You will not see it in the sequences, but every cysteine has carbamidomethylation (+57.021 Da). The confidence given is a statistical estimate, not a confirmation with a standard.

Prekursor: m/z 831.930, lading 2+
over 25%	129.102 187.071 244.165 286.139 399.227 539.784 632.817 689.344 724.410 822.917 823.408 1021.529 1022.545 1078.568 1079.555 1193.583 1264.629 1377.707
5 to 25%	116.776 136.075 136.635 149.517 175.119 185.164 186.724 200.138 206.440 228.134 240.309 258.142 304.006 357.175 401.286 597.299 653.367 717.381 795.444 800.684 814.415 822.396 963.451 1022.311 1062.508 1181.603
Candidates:
  GEVIADGPEAAHDILR	0.99
Mods: none
Chemical formula: C71H115N21O25
Theoretical neutral mass: 1661.8373 Da
Matched intensity: 64%
Precursor neutral mass: 1661.845 Da
Order taken from the database: G1-E2, P8-E9, H12-D13
Explained peaks: y1 175.12 | y3 401.29 | y5 653.37 | y6 724.41 | y7 795.44 | y9 1021.53 | y10 1078.57 | y10²⁺ 539.78 | y11 1193.58 | y11²⁺ 597.30 | y12 1264.63 | y12²⁺ 632.82 | y13 1377.71 | b2 187.07 | b3 286.14 | b4 399.23 | a3 258.14 | prec-H2O²⁺ 822.92 | prec-NH3²⁺ 823.41 | IADG internal 357.18

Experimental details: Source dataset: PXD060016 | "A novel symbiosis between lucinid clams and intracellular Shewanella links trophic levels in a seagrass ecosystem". Experimental condition: organism: Loripes orbiculatus with symbionts (Candidatus Thiodiazotropha taylori, Shewanella sp.); material: gill tissue; setting: intertidal seagrass sediment. Protease used: trypsin. The instrument was Q Exactive HF, and the fragmentation method was HCD.